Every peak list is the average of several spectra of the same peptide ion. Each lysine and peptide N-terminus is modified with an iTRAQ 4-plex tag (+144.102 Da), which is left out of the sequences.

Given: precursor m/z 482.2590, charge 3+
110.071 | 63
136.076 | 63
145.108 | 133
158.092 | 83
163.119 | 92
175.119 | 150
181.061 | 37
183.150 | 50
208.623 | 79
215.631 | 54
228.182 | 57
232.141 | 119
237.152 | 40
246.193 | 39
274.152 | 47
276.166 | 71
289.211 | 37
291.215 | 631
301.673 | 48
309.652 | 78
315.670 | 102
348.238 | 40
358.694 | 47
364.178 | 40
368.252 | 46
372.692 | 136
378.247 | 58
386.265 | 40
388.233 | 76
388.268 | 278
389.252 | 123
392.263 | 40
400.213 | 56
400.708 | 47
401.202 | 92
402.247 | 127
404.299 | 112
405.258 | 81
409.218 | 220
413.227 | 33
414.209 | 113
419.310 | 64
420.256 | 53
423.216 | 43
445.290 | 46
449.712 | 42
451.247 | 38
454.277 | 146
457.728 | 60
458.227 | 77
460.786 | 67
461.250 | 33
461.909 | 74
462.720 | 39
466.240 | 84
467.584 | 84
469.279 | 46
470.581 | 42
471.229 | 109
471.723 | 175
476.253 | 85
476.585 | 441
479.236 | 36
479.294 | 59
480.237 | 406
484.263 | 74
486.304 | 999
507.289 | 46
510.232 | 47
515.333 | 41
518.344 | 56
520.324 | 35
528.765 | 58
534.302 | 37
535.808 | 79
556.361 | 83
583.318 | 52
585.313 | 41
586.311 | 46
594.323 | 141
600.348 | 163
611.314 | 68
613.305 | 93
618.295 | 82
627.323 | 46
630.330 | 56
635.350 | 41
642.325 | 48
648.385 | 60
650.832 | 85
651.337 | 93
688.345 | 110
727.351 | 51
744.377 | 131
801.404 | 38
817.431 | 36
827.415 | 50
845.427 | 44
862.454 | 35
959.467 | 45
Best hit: ERAENTNPITR
Confidence: 99%
PTMs: only the fixed ones
Molecular formula: C56[13C]3H101N20[15N]O21
Theoretical neutral mass: 1443.7552 Da
Interpreted peaks: y1+ 175.12, y2+ 276.17, y3+ 389.25, y4+ 486.30, y5+ 600.35, y10++ 586.31, b1+ 274.15, b2++ 215.63, b4+ 630.33, b4++ 315.67, b5+ 744.38, b5++ 372.69, b6+ 845.43, b6++ 423.22, b7+ 959.47, b7++ 480.24, b8++ 528.77, y1-NH3+ 158.09, y4-NH3+ 469.28, y5-NH3+ 583.32, b2-NH3+ 413.23, b3-NH3+ 484.26, b4-NH3+ 613.31, b5-NH3+ 727.35, b5-NH3++ 364.18, b6-H2O+ 827.42, b6-H2O++ 414.21, b7-H2O++ 471.23, b7-NH3++ 471.72, a6+ 817.43, p-H2O+++ 476.25, p-NH3+++ 476.59, cleaved tag 145.11

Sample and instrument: Sample origin: Plasmodium falciparum. Method used for fragmentation: HCD.